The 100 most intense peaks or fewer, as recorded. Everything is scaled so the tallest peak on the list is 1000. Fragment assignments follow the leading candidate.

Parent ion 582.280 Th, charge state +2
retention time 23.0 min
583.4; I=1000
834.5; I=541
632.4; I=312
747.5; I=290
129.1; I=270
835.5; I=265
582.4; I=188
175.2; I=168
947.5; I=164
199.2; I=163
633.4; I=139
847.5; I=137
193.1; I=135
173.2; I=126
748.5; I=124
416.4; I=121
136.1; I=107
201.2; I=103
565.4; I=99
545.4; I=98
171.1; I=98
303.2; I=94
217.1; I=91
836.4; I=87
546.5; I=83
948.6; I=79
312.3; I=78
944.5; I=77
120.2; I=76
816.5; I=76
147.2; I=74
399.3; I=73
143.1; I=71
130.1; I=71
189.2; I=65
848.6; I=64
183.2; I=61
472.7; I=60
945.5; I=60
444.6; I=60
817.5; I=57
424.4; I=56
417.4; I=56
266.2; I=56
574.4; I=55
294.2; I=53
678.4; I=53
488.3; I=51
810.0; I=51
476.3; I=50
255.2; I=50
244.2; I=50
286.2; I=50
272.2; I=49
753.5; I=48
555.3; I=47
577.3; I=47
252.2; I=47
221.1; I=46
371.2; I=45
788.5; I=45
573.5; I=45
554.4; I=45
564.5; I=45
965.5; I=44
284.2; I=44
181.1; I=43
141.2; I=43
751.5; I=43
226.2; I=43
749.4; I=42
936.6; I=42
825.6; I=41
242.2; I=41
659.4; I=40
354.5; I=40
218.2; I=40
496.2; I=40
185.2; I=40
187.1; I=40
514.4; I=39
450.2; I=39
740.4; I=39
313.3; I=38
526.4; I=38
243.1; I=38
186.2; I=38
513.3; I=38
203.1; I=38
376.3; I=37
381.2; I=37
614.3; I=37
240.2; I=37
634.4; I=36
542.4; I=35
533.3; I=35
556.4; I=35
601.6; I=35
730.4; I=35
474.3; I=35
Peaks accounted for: y1 (175.2), y2 (303.2), y3 (416.4), y4 (545.4), y5 (632.4), y6 (747.5), y7 (834.5), y8 (947.5), y8++ (474.3), b2 (217.1), y2-NH3 (286.2), y7-H2O (816.5), b2-H2O (199.2), b3-H2O (312.3), b5-H2O (514.4), a2 (189.2), prec-H2O++ (573.5), y5 M+1 (633.4), y6 M+1 (748.5), y7 M+1 (835.5), y8 M+1 (948.6)
Leading candidate: ESLSDSELQR (99%)
Chemical formula: C46H78N14O21
Intensity explained: 35%
Bond coverage: 8 of 9
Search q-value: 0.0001

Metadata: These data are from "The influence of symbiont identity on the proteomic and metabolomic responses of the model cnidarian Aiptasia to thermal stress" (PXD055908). The biological source of the sample is Exaiptasia diaphana. Experimental condition: material: host tissue fraction (symbionts removed). Cleaved with trypsin. Instrument: Orbitrap Fusion Lumos; fragmentation: HCD. The fragment scans are low resolution (about ±0.5 m/z).